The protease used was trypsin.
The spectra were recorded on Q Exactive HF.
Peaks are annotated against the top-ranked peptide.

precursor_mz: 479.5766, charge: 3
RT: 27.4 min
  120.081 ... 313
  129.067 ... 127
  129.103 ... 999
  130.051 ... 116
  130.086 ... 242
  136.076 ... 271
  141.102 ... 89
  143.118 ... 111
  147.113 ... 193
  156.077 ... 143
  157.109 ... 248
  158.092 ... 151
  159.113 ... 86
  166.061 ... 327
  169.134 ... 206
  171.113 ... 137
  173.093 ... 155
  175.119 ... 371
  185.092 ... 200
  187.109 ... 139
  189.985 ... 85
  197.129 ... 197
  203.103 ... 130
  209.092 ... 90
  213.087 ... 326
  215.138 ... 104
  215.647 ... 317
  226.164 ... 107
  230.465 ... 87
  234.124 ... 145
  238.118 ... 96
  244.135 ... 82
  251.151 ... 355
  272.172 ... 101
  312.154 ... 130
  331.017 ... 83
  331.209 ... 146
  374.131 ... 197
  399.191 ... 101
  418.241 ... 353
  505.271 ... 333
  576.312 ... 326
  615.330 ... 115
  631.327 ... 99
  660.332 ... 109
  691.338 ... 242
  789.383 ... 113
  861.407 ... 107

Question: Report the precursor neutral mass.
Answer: Applying (m/z − 1.00728) × 3 yields 1435.708 Da.

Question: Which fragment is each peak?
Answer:
175.119 → y1
331.209 → y3
418.241 → y4
505.271 → y5
576.312 → y6
691.338 → y7
251.151 → b2
861.407 → b8
157.109 → y1-H2O
158.092 → y1-NH3
244.135 → y5-H2O++
631.327 → b6-H2O
312.154 → PVD internal
399.191 → PVDS internal

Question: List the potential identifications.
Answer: IHPVDSPDASSVGR, 99%

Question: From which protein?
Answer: non-specific serine/threonine protein kinase (ALT_5368, A0AAN4TBL3, Aspergillus lentulus), residues 486 to 499 (shared; other genes: 2).